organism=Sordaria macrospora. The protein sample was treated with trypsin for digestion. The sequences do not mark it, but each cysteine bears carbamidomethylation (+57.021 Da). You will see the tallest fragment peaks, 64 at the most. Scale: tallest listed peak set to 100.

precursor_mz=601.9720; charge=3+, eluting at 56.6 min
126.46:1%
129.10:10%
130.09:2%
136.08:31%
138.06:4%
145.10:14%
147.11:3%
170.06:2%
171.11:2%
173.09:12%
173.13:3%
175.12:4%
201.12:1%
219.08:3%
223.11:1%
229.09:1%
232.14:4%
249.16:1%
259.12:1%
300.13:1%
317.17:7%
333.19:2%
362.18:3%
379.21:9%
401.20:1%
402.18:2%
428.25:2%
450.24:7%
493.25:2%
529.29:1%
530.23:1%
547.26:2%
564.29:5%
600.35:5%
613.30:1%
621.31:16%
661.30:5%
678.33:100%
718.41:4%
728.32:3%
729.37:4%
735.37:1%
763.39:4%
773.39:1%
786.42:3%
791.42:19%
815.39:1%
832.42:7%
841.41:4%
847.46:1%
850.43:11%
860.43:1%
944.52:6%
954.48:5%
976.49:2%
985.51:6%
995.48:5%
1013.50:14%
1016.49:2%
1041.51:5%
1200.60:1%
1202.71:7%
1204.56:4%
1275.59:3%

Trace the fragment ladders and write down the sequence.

The neutral mass is 1802.894 Da for the 3+ precursor at m/z 601.9720.

y series, C-terminal residue first, counted from water plus a proton (19.018):
y1 175.12: +156.10 = R
y2 232.14: +57.02 = G
y3 379.21: +147.07 = F
y4 450.24: +71.03 = A
y5 564.29: +114.05 = N
y6 621.31: +57.02 = G
y7 678.33: +57.02 = G
y8 791.42: +113.09 = L/I
y9 954.48: +163.06 = Y
y10 1041.51: +87.03 = S
y11 1204.56: +163.05 = Y
y12 1275.59: +71.03 = A
Last y -> MH+ (whole peptide): 528.31 = residues left unassigned

The b series goes from the N-terminus, and its starting value is a proton (1.007):
b2 173.09: +172.08 = a gap that could be A + T
b4 401.20: +228.11 = a gap that could be D + L/I, or E + V, or M + P
b5 529.29: +128.09 = K
b6 600.35: +71.06 = A
b7 763.39: +163.04 = Y
b8 850.43: +87.04 = S
b9 1013.50: +163.07 = Y

Partial sequence: <172.08><228.11>KAYSYLGGNAFGR. Each L may be isoleucine.

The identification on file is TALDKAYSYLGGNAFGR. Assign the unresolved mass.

The gap of 172.08 is TA, calculated 172.085.
The gap of 228.11 is LD, calculated 228.111.
Peptide mass: 1802.895 Da (calculated).

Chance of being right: 99%
Assigned peaks:
y1: 175.12
y2: 232.14
y3: 379.21
y4: 450.24
y5: 564.29
y6: 621.31
y7: 678.33
y8: 791.42
y9: 954.48
y10: 1041.51
y11: 1204.56
y12: 1275.59
b2: 173.09
b4: 401.20
b5: 529.29
b6: 600.35
b7: 763.39
b8: 850.43
b9: 1013.50
b16^2: 815.39
y3-17: 362.18
y5-17: 547.26
y7-17: 661.30
b8-18: 832.42
b9-18: 995.48
a2: 145.10
internal LG: 171.11
internal GGN: 229.09
internal GGNA: 300.13
internal ALDK: 428.25
Imm-Y: 136.08